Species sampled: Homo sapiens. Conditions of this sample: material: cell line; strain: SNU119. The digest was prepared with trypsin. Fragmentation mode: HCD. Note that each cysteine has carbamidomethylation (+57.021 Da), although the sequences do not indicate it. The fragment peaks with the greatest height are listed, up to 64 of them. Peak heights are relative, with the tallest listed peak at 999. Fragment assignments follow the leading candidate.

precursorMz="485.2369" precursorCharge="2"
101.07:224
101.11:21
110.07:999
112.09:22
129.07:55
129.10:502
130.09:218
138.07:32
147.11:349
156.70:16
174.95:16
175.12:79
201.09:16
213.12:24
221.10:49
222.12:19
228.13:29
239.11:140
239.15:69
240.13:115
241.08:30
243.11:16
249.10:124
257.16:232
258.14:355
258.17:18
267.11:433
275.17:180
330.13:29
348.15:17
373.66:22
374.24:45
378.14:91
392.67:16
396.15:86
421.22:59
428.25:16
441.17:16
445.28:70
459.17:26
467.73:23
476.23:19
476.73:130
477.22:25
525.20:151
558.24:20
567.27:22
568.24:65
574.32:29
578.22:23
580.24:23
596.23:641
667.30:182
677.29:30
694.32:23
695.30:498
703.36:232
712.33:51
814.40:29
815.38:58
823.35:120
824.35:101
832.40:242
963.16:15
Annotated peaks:
110.07 → imm(H)
596.23 → b5
129.10 → y1-18
695.30 → b6
267.11 → b2
258.14 → y2-17
147.11 → y1
832.40 → y7
703.36 → y6
257.16 → y2-18
101.07 → imm(Q)
130.09 → y1-17
667.30 → a6
275.17 → y2
525.20 → b4
239.11 → a2
476.73 → prec-17^2
249.10 → b2-18
823.35 → b7
378.14 → b3-18
396.15 → b3
445.28 → y4
568.24 → a5
815.38 → y7-17
374.24 → y3
677.29 → b6-18
228.13 → internal-VQ
330.13 → internal-EEA
574.32 → y5
814.40 → y7-18
459.17 → internal-EEEA
578.22 → b5-18
101.11 → imm(K)
476.23 → prec-18^2
348.15 → b6^2
201.09 → internal-EA
428.25 → y4-17
Match: HEEEAVQK
How sure: 99%
Other candidates: n/a
Calculated monoisotopic mass: 968.4563 Da
Bonds covered: 7 of 7
Taxon: Homo sapiens
Observed mass: 968.459 Da
Order taken from the database: none